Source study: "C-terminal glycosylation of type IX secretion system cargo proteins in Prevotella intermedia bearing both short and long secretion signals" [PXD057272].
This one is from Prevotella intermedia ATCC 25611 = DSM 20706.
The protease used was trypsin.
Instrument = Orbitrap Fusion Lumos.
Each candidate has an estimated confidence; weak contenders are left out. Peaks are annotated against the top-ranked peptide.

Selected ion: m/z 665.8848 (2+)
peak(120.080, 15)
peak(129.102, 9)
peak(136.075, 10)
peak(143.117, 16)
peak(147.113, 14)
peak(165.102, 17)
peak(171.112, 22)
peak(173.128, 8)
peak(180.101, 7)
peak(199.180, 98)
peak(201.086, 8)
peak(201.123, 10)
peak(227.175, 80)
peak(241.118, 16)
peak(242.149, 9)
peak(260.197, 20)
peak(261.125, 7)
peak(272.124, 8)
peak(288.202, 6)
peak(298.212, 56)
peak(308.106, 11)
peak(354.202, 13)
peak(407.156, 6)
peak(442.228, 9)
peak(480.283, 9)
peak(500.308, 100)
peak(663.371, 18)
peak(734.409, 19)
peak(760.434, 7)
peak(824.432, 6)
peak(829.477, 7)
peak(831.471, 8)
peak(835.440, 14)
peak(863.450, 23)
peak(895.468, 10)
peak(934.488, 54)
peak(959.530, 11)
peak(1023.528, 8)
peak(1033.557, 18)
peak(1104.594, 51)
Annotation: [(147.113, "y1"), (260.197, "y2"), (500.308, "y4"), (663.371, "y5"), (734.409, "y6"), (863.450, "y7"), (934.488, "y8"), (1033.557, "y9"), (1104.594, "y10"), (227.175, "b2"), (298.212, "b3"), (129.102, "y1-H2O"), (199.180, "a2"), (143.117, "int AV-CO"), (171.112, "int AV"), (201.086, "int AE"), (241.118, "int PE(me)"), (242.149, "int AVA"), (261.125, "int YP"), (272.124, "int AEA"), (354.202, "int PE(me)L"), (136.075, "imm Y")]
Sequence: LIAVAEAYPE(me)LK
Certainty: high, 90%
Runners-up: -
Mods: methylation on E10
Molecular formula: C63H103N13O18
Mass error: +0.5 ppm
Bonds covered: 9 of 11
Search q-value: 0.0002
Observed mass: 1329.755 Da
Residues whose order the peaks leave open: P9-E10